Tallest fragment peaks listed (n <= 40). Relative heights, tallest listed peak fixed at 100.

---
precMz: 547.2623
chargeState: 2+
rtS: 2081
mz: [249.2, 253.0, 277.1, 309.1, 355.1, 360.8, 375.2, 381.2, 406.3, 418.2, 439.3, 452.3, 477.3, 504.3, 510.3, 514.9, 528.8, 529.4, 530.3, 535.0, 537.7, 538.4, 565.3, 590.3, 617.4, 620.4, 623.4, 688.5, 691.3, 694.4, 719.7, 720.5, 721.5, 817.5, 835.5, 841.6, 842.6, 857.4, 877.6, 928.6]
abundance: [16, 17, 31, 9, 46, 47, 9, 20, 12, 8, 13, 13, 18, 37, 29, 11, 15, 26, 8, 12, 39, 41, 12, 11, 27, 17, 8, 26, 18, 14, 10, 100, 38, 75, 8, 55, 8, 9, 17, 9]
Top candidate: FEEALEEAR
Reliability: 99%
Molecular formula: C47H72N12O18; Calculated monoisotopic mass: 1092.5088 Da; Mass error: +1.2 ppm; Explained intensity: 32%; Bonds covered: 5 of 8; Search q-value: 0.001
Interpreted peaks: a2 249.2, b2 277.1, y3 375.2, b3 406.3, b4 477.3, y4 504.3, p-H2O^2+ 538.4, b5 590.3, y5 617.4, y6 688.5, y7 817.5

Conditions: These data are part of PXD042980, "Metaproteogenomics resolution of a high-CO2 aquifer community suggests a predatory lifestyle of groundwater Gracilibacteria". Metaproteogenomics of a high-CO2 cold-water geyser groundwater community enriched in Gracilibacteria, sampled over a 12-day time series. Groundwater was sequentially filtered onto 0.2-µm and 0.1-µm filters; metaproteomes were measured for a time series of 0.2-µm filters, pooled size fractions and a bulk 0.1-µm filter to infer Gracilibacteria lifestyle from expressed proteins. Sample conditions: organism: groundwater microbial community; material: filtered groundwater biomass; setting: high-CO2 cold-water geyser groundwater; extract: SDS protein extract, in-gel tryptic digest. Peptides were produced with trypsin as the protease. Tandem mass spectra were obtained on LTQ Orbitrap Elite by means of CID fragmentation. The fragment scans are low resolution (about ±0.5 m/z).